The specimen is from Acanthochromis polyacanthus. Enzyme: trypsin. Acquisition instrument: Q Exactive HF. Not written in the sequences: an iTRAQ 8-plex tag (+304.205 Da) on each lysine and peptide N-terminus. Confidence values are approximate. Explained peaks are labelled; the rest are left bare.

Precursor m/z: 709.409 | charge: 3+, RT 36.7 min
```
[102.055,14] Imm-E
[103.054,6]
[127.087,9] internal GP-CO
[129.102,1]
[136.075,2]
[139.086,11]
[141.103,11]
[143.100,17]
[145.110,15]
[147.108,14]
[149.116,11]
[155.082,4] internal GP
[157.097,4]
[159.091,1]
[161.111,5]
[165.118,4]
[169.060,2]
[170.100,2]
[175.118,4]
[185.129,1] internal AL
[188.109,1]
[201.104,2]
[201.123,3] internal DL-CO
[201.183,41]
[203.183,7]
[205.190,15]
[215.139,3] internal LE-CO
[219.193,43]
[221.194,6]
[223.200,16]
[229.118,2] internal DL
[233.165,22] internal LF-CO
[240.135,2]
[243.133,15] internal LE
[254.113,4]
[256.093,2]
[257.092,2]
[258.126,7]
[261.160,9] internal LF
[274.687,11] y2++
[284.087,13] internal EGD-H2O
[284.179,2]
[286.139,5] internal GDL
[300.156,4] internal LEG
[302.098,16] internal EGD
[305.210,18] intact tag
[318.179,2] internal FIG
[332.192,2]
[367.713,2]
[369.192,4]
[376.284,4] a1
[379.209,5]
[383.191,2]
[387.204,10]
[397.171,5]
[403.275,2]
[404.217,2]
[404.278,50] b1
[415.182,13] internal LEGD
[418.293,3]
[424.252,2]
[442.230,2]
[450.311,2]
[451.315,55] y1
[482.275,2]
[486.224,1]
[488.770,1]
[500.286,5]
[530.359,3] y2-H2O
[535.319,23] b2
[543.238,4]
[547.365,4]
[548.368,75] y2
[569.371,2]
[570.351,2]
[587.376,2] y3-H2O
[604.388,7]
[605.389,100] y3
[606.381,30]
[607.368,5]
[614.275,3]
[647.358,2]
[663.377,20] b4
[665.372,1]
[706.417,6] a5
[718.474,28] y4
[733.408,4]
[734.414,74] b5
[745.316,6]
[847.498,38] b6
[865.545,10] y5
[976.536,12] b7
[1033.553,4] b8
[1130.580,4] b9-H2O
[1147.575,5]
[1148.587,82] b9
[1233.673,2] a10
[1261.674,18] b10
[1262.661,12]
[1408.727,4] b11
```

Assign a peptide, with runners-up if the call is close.
1. VMAGALEGDLFIGPK, high